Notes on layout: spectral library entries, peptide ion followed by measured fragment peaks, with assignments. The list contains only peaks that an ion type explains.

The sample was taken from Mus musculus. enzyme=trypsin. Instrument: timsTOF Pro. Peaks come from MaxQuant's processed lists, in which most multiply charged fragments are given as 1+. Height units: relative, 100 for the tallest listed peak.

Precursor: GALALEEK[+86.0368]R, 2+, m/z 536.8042
    m/z 242.150 rel_int 8 annotation b3
    m/z 285.193 rel_int 3 annotation a4
    m/z 313.187 rel_int 14 annotation b4
    m/z 389.250 rel_int 5 annotation y2
    m/z 398.277 rel_int 5 annotation a5
    m/z 426.270 rel_int 10 annotation b5
    m/z 518.293 rel_int 19 annotation y3
    m/z 555.313 rel_int 5 annotation b6
    m/z 629.323 rel_int 5 annotation y4-18
    m/z 647.336 rel_int 76 annotation y4
    m/z 684.357 rel_int 2 annotation b7
    m/z 742.407 rel_int 5 annotation y5-18
    m/z 760.420 rel_int 100 annotation y5
    m/z 813.444 rel_int 5 annotation y6-18
    m/z 831.458 rel_int 89 annotation y6
    m/z 898.495 rel_int 1 annotation b8
    m/z 944.541 rel_int 30 annotation y7
    m/z 1072.600 rel_int 21 annotation p
P(correct): 0.90

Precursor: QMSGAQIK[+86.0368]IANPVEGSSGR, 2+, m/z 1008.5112
    m/z 463.221 rel_int 1 annotation y5
    m/z 586.225 rel_int 1 annotation b6-17
    m/z 592.266 rel_int 1 annotation y6
    m/z 603.253 rel_int 1 annotation b6
    m/z 716.335 rel_int 2 annotation b7
    m/z 788.389 rel_int 5 annotation y8
    m/z 902.429 rel_int 3 annotation y9
    m/z 973.470 rel_int 4 annotation y10
    m/z 1043.553 rel_int 2 annotation b9
    m/z 1086.552 rel_int 2 annotation y11
    m/z 1300.684 rel_int 2 annotation y12
    m/z 1756.910 rel_int 1 annotation y17
    m/z 2016.012 rel_int 100 annotation p
P(correct): 0.90